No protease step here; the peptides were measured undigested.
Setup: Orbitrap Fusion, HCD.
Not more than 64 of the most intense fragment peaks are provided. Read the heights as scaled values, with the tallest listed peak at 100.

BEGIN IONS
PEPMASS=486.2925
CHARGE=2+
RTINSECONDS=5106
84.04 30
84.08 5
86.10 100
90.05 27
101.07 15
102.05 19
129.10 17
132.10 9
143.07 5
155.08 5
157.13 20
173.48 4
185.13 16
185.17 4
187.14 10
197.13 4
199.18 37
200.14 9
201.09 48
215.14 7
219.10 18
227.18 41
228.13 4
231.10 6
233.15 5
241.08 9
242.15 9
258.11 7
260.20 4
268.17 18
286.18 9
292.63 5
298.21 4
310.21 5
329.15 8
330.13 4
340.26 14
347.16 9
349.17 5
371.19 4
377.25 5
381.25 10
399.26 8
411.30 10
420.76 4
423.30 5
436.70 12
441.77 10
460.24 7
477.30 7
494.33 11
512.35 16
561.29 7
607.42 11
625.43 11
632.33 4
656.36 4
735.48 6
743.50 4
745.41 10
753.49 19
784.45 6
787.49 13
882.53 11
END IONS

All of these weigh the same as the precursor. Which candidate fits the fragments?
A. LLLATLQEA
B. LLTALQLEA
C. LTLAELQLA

A, namely LLLATLQEA. Matched b and y ions: 14 for A, 9 for B and 4 for C.

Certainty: near certain, 99%
Peak identities: 86.10 immonium L/I, 201.09 y2-H2O, 227.18 b2, 199.18 a2, 84.04 immonium E-H2O, 90.05 y1, 157.13 internal LA-CO, 753.49 b7, 102.05 immonium E, 268.17 internal LAT-H2O, 219.10 y2, 512.35 b5, 185.13 internal LA, 101.07 immonium Q, 340.26 b3, 882.53 b8, 494.33 b5-H2O, 625.43 b6, 607.42 b6-H2O, 745.41 y7, 187.14 internal TL-CO, 411.30 b4, 286.18 internal LAT, 242.15 internal LQ, 347.16 y3, 399.26 internal LLAT, 329.15 y3-H2O, 215.14 internal TL, 258.11 internal QE, 460.24 y4, 561.29 y5, 735.48 b7-H2O, 298.21 internal LLA, 371.19 internal LQE, 632.33 y6, 197.13 internal TL-H2O, 330.13 y3-NH3